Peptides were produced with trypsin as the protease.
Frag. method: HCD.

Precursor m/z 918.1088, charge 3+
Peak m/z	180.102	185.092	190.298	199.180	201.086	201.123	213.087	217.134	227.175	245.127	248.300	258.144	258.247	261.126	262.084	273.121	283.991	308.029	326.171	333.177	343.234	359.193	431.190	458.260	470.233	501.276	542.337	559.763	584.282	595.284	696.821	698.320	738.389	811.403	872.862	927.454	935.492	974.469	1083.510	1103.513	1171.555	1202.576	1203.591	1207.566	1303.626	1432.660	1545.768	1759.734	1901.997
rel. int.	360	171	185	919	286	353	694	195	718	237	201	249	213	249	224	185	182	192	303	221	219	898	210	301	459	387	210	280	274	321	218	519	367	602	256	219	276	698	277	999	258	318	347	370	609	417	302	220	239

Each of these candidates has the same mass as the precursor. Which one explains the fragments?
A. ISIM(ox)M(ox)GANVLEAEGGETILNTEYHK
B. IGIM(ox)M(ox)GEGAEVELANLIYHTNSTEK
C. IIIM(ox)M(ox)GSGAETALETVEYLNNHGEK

IIIM(ox)M(ox)GSGAETALETVEYLNNHGEK (C). The counts of b and y ions that match are 2 for A, 1 for B and 13 for C.

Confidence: 0.99
Peaks accounted for: y9+ = 1103.513, a2+ = 199.180, b2+ = 227.175, y8+ = 974.469, y11+ = 1303.626, y7+ = 811.403, y6+ = 698.320, y4+ = 470.233, y12+ = 1432.660, b12+ = 1207.566, int. TV = 201.123, y10+ = 1202.576, y13+ = 1545.768, int. AE = 201.086, y5+ = 584.282, y2-H2O+ = 258.144, int. IM(ox) = 261.126, y3+ = 333.177, int. GSGA = 273.121